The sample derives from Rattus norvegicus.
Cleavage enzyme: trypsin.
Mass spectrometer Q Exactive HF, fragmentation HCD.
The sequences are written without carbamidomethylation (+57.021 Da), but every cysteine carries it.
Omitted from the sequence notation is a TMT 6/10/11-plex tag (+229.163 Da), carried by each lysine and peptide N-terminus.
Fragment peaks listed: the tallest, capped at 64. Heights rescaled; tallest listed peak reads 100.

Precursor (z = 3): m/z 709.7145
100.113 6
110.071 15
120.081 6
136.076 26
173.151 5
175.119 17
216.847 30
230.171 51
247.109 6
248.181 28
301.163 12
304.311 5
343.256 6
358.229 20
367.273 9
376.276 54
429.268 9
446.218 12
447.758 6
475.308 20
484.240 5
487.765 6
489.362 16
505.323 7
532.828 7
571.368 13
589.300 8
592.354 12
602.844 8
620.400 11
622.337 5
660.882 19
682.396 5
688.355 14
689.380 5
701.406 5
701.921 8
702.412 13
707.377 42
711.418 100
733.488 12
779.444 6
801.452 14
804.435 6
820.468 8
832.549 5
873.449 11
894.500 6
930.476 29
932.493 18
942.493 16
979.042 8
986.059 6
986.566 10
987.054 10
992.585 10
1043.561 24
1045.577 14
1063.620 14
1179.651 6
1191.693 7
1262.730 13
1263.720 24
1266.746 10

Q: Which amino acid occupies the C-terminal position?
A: Lysine, K.

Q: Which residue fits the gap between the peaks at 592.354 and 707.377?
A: Gap: 115.023 | Match: asparagine (N) with deamidation | Residue mass: 115.027

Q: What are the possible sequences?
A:
1) LQTEGDGIYTLN[+0.9840]SEK, firm

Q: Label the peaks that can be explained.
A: 376.276 y1, 230.171 intact tag, 707.377 y4, 930.476 b7, 136.076 imm Y, 1043.561 b8, 592.354 y3, 873.449 b6, 820.468 y5, 505.323 y2, 1179.651 y8-H2O, 343.256 b1, 701.406 b4, 689.380 y4-H2O

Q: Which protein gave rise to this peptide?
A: Haptoglobin (Hp, P06866), residues 58 to 72.

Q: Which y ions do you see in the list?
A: y1, y2, y3, y4 and y5.

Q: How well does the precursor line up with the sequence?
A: Calculation gives m/z 709.7122, hence an error of +3.2 ppm.